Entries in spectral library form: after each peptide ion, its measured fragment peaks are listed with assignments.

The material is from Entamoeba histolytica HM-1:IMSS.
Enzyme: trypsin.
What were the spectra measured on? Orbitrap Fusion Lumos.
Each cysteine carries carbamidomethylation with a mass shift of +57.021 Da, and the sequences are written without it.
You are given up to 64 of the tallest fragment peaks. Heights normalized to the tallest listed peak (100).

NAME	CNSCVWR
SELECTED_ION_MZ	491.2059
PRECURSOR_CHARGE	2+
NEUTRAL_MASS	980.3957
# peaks
m/z: 110.07 ab: 10, m/z: 116.02 ab: 15, m/z: 120.08 ab: 5,
m/z: 129.10 ab: 30, m/z: 130.09 ab: 18, m/z: 133.04 ab: 80 ion: a1,
m/z: 136.08 ab: 36, m/z: 139.05 ab: 6, m/z: 144.01 ab: 8,
m/z: 147.11 ab: 25, m/z: 156.08 ab: 4, m/z: 158.09 ab: 6 ion: y1-NH3,
m/z: 159.09 ab: 7 ion: immonium W, m/z: 167.05 ab: 4, m/z: 171.08 ab: 4,
m/z: 173.13 ab: 4, m/z: 175.12 ab: 49 ion: y1, m/z: 184.07 ab: 13,
m/z: 187.14 ab: 5, m/z: 213.03 ab: 6, m/z: 230.06 ab: 39,
m/z: 235.14 ab: 11, m/z: 244.09 ab: 25, m/z: 244.21 ab: 28,
m/z: 258.05 ab: 23 ion: b2-NH3, m/z: 258.15 ab: 6, m/z: 274.10 ab: 4,
m/z: 275.08 ab: 20 ion: b2, m/z: 276.16 ab: 5, m/z: 300.07 ab: 6,
m/z: 300.20 ab: 17, m/z: 327.08 ab: 5, m/z: 328.06 ab: 6,
m/z: 344.10 ab: 5 ion: b3-H2O, m/z: 344.17 ab: 14 ion: y2-NH3, m/z: 345.09 ab: 18 ion: b3-NH3,
m/z: 347.14 ab: 4 ion: int SCV, m/z: 361.20 ab: 55 ion: y2, m/z: 362.11 ab: 21 ion: b3,
m/z: 414.11 ab: 5, m/z: 420.99 ab: 11, m/z: 460.27 ab: 36 ion: y3,
m/z: 473.16 ab: 7, m/z: 473.25 ab: 6, m/z: 473.69 ab: 7,
m/z: 481.72 ab: 8, m/z: 482.20 ab: 6 ion: precursor-H2O²⁺, m/z: 482.70 ab: 7 ion: precursor-NH3²⁺,
m/z: 603.27 ab: 4 ion: y4-NH3, m/z: 605.31 ab: 5, m/z: 620.30 ab: 40 ion: y4,
m/z: 677.32 ab: 5, m/z: 689.32 ab: 8 ion: y5-H2O, m/z: 707.33 ab: 100 ion: y5,
m/z: 717.31 ab: 4, m/z: 720.34 ab: 10, m/z: 765.36 ab: 5,
m/z: 804.35 ab: 17 ion: y6-NH3, m/z: 821.37 ab: 39 ion: y6, m/z: 832.34 ab: 18,
m/z: 834.35 ab: 6, m/z: 852.38 ab: 5, m/z: 883.40 ab: 8,
m/z: 941.44 ab: 9
P(correct): 99%

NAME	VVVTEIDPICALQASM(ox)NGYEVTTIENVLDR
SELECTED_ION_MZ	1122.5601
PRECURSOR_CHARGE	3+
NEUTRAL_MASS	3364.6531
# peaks
m/z: 231.10 ab: 20 ion: int TE, m/z: 282.18 ab: 5 ion: int VVT-H2O, m/z: 290.15 ab: 18 ion: y2,
m/z: 298.21 ab: 19 ion: b3, m/z: 300.19 ab: 4 ion: int VVT, m/z: 312.16 ab: 11 ion: int VTE-H2O,
m/z: 330.17 ab: 12 ion: int VTE, m/z: 344.18 ab: 6 ion: int TEI, m/z: 345.16 ab: 9 ion: int ICA,
m/z: 371.18 ab: 10 ion: int PIC, m/z: 381.25 ab: 11 ion: b4-H2O, m/z: 399.26 ab: 13 ion: b4,
m/z: 403.23 ab: 32 ion: y3, m/z: 411.22 ab: 13, m/z: 429.23 ab: 17 ion: int VVTE,
m/z: 442.21 ab: 11 ion: int PICA, m/z: 443.25 ab: 11 ion: int VTEI, m/z: 459.21 ab: 19 ion: int TEID,
m/z: 500.31 ab: 4 ion: a5, m/z: 502.30 ab: 12 ion: y4, m/z: 510.29 ab: 25 ion: b5-H2O,
m/z: 524.31 ab: 6, m/z: 528.30 ab: 29 ion: b5, m/z: 542.32 ab: 15,
m/z: 555.30 ab: 10 ion: int PICAL, m/z: 557.24 ab: 8, m/z: 558.28 ab: 16,
m/z: 616.34 ab: 31 ion: y5, m/z: 623.38 ab: 6 ion: b6-H2O, m/z: 641.39 ab: 17 ion: b6,
m/z: 657.35 ab: 6, m/z: 670.32 ab: 14, m/z: 683.35 ab: 15 ion: int PICALQ,
m/z: 745.38 ab: 68 ion: y6, m/z: 754.39 ab: 11, m/z: 756.41 ab: 23 ion: b7,
m/z: 768.41 ab: 5, m/z: 798.38 ab: 9, m/z: 853.47 ab: 4 ion: b8,
m/z: 858.47 ab: 27 ion: y7, m/z: 869.42 ab: 13, m/z: 900.41 ab: 4,
m/z: 959.52 ab: 43 ion: y8, m/z: 966.56 ab: 7 ion: b9, m/z: 1060.56 ab: 100 ion: y9,
m/z: 1126.58 ab: 6 ion: b10, m/z: 1159.63 ab: 53 ion: y10, m/z: 1197.62 ab: 9 ion: b11,
m/z: 1212.59 ab: 5, m/z: 1270.66 ab: 5 ion: y11-H2O, m/z: 1288.67 ab: 62 ion: y11,
m/z: 1293.60 ab: 7, m/z: 1311.69 ab: 7, m/z: 1451.75 ab: 16 ion: y12,
m/z: 1508.76 ab: 29 ion: y13, m/z: 1622.80 ab: 22 ion: y14, m/z: 1705.83 ab: 6 ion: y15-CH4SO,
m/z: 1769.85 ab: 7, m/z: 1792.87 ab: 10 ion: y16-CH4SO, m/z: 1839.86 ab: 5 ion: y16-NH3,
m/z: 1856.88 ab: 16 ion: y16, m/z: 1863.91 ab: 10 ion: y17-CH4SO, m/z: 1927.91 ab: 13 ion: y17,
m/z: 2055.96 ab: 7 ion: y18
P(correct): 99%

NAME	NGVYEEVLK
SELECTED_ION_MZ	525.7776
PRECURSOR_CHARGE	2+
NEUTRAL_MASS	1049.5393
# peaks
m/z: 110.07 ab: 4, m/z: 120.08 ab: 7, m/z: 127.05 ab: 10,
m/z: 129.10 ab: 33 ion: y1-H2O, m/z: 130.09 ab: 14 ion: y1-NH3, m/z: 136.08 ab: 46 ion: immonium Y,
m/z: 144.08 ab: 19 ion: a2, m/z: 147.11 ab: 34 ion: y1, m/z: 172.07 ab: 70 ion: b2,
m/z: 175.12 ab: 9, m/z: 197.13 ab: 13, m/z: 200.14 ab: 7,
m/z: 201.12 ab: 7, m/z: 209.09 ab: 12, m/z: 212.10 ab: 11,
m/z: 214.16 ab: 5, m/z: 215.14 ab: 11, m/z: 226.12 ab: 18,
m/z: 242.19 ab: 4 ion: y2-H2O, m/z: 243.15 ab: 5 ion: a3, m/z: 244.13 ab: 4,
m/z: 244.21 ab: 18, m/z: 247.11 ab: 21, m/z: 254.11 ab: 8 ion: b3-NH3,
m/z: 259.09 ab: 6 ion: int EE, m/z: 260.20 ab: 27 ion: y2, m/z: 261.16 ab: 15,
m/z: 265.12 ab: 30 ion: int YE-CO, m/z: 271.14 ab: 30 ion: b3, m/z: 275.10 ab: 6 ion: int YE-H2O,
m/z: 293.11 ab: 20 ion: int YE, m/z: 300.20 ab: 4, m/z: 340.15 ab: 6,
m/z: 358.16 ab: 10, m/z: 359.26 ab: 10 ion: y3, m/z: 363.14 ab: 4,
m/z: 384.23 ab: 4, m/z: 389.15 ab: 13, m/z: 390.71 ab: 10 ion: y6²⁺,
m/z: 407.16 ab: 5, m/z: 422.16 ab: 28 ion: int YEE, m/z: 431.26 ab: 15,
m/z: 488.31 ab: 19 ion: y4, m/z: 493.23 ab: 7, m/z: 502.34 ab: 8,
m/z: 516.30 ab: 6, m/z: 521.22 ab: 16 ion: int VYEE, m/z: 530.33 ab: 15,
m/z: 573.37 ab: 10, m/z: 581.27 ab: 8, m/z: 599.34 ab: 7 ion: y5-H2O,
m/z: 617.35 ab: 26 ion: y5, m/z: 688.40 ab: 16, m/z: 694.35 ab: 5,
m/z: 743.41 ab: 5, m/z: 757.45 ab: 5, m/z: 758.46 ab: 5,
m/z: 759.43 ab: 10, m/z: 780.41 ab: 100 ion: y6, m/z: 808.47 ab: 4,
m/z: 809.38 ab: 9, m/z: 879.48 ab: 11 ion: y7, m/z: 936.50 ab: 13 ion: y8,
m/z: 946.49 ab: 16
P(correct): 99%

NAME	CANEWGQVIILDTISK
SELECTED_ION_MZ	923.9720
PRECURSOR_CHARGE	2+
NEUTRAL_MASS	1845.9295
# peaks
m/z: 159.09 ab: 20 ion: immonium W, m/z: 175.12 ab: 20, m/z: 187.05 ab: 10,
m/z: 199.07 ab: 8 ion: int DT-H2O, m/z: 201.12 ab: 14 ion: int IS, m/z: 204.08 ab: 68 ion: a2,
m/z: 215.14 ab: 8 ion: int TI, m/z: 216.10 ab: 9 ion: int NE-CO, m/z: 217.08 ab: 10 ion: int DT,
m/z: 226.08 ab: 19 ion: int NE-H2O, m/z: 227.18 ab: 9 ion: int II, m/z: 229.12 ab: 9 ion: int LD,
m/z: 232.08 ab: 63 ion: b2, m/z: 234.14 ab: 39 ion: y2, m/z: 235.11 ab: 8,
m/z: 244.09 ab: 35 ion: int NE, m/z: 244.21 ab: 24, m/z: 285.16 ab: 15 ion: int GQV,
m/z: 328.11 ab: 21, m/z: 329.09 ab: 16 ion: b3-NH3, m/z: 346.12 ab: 87 ion: b3,
m/z: 347.23 ab: 12 ion: y3, m/z: 372.17 ab: 9 ion: int WGQ, m/z: 398.24 ab: 17 ion: int GQVI,
m/z: 429.16 ab: 9, m/z: 432.26 ab: 25, m/z: 435.27 ab: 25,
m/z: 447.17 ab: 14 ion: a4, m/z: 448.28 ab: 27 ion: y4, m/z: 457.15 ab: 10 ion: b4-H2O,
m/z: 458.13 ab: 18 ion: b4-NH3, m/z: 459.21 ab: 13, m/z: 475.16 ab: 78 ion: b4,
m/z: 542.25 ab: 16, m/z: 547.29 ab: 12, m/z: 556.33 ab: 10,
m/z: 563.30 ab: 39 ion: y5, m/z: 616.22 ab: 22, m/z: 633.25 ab: 16 ion: a5,
m/z: 644.22 ab: 12 ion: b5-NH3, m/z: 646.35 ab: 9, m/z: 661.24 ab: 18 ion: b5,
m/z: 676.39 ab: 62 ion: y6, m/z: 718.26 ab: 10 ion: b6, m/z: 789.47 ab: 57 ion: y7,
m/z: 874.46 ab: 14, m/z: 902.56 ab: 65 ion: y8, m/z: 907.47 ab: 19,
m/z: 915.46 ab: 15 ion: precursor-NH3²⁺, m/z: 928.36 ab: 17 ion: b8-NH3, m/z: 989.49 ab: 28,
m/z: 1001.62 ab: 36 ion: y9, m/z: 1088.56 ab: 22, m/z: 1129.68 ab: 19 ion: y10,
m/z: 1186.70 ab: 100 ion: y11, m/z: 1188.63 ab: 34, m/z: 1189.61 ab: 65,
m/z: 1288.68 ab: 21, m/z: 1367.68 ab: 9, m/z: 1372.79 ab: 57 ion: y12,
m/z: 1389.72 ab: 25, m/z: 1501.83 ab: 10 ion: y13, m/z: 1502.83 ab: 15 ion: y13+i,
m/z: 1615.88 ab: 12 ion: y14
P(correct): 99%

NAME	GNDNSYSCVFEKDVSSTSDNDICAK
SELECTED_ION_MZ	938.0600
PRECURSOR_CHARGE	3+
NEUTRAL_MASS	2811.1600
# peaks
m/z: 202.08 ab: 10 ion: int NS, m/z: 218.15 ab: 18 ion: y2, m/z: 230.08 ab: 18 ion: int ND,
m/z: 232.11 ab: 7, m/z: 240.13 ab: 10, m/z: 244.13 ab: 6 ion: int KD,
m/z: 244.21 ab: 11, m/z: 248.07 ab: 8 ion: int SC, m/z: 256.13 ab: 6,
m/z: 270.07 ab: 13 ion: b3-NH3, m/z: 287.10 ab: 21 ion: b3, m/z: 317.11 ab: 6 ion: int DNS,
m/z: 339.09 ab: 12, m/z: 347.14 ab: 11 ion: int SCV, m/z: 366.10 ab: 7,
m/z: 378.18 ab: 64 ion: y3, m/z: 384.11 ab: 7 ion: b4-NH3, m/z: 401.14 ab: 6 ion: b4,
m/z: 432.14 ab: 6 ion: int SDND, m/z: 436.11 ab: 6, m/z: 453.14 ab: 15,
m/z: 471.15 ab: 13 ion: b5-NH3, m/z: 488.17 ab: 11 ion: b5, m/z: 491.27 ab: 29 ion: y4,
m/z: 520.24 ab: 17 ion: int FEKD, m/z: 571.18 ab: 7, m/z: 589.19 ab: 10,
m/z: 606.22 ab: 6, m/z: 606.29 ab: 8 ion: y5, m/z: 616.20 ab: 8,
m/z: 619.31 ab: 11, m/z: 634.21 ab: 8 ion: b6-NH3, m/z: 720.33 ab: 27 ion: y6,
m/z: 750.29 ab: 7 ion: b13-NH3²⁺, m/z: 770.35 ab: 15 ion: y14²⁺, m/z: 779.34 ab: 6,
m/z: 834.88 ab: 6 ion: y15²⁺, m/z: 835.36 ab: 24 ion: y7, m/z: 866.37 ab: 17,
m/z: 874.46 ab: 6, m/z: 908.41 ab: 13 ion: y16²⁺, m/z: 922.39 ab: 46 ion: y8,
m/z: 957.94 ab: 6 ion: y17²⁺, m/z: 965.44 ab: 10, m/z: 1023.44 ab: 34 ion: y9,
m/z: 1029.44 ab: 10 ion: y18-NH3²⁺, m/z: 1037.96 ab: 11 ion: y18²⁺, m/z: 1081.47 ab: 27 ion: y19²⁺,
m/z: 1110.47 ab: 46 ion: y10, m/z: 1116.47 ab: 7, m/z: 1163.00 ab: 16 ion: y20²⁺,
m/z: 1163.50 ab: 25 ion: y20²⁺+i, m/z: 1179.49 ab: 9 ion: y11-H2O, m/z: 1197.51 ab: 100 ion: y11,
m/z: 1206.52 ab: 17 ion: y21²⁺, m/z: 1215.53 ab: 6, m/z: 1263.54 ab: 7 ion: y22²⁺,
m/z: 1296.57 ab: 18 ion: y12, m/z: 1411.60 ab: 26 ion: y13, m/z: 1499.59 ab: 6,
m/z: 1516.60 ab: 7 ion: b13, m/z: 1539.70 ab: 13 ion: y14, m/z: 1668.74 ab: 10 ion: y15,
m/z: 1815.81 ab: 9 ion: y16
P(correct): 99%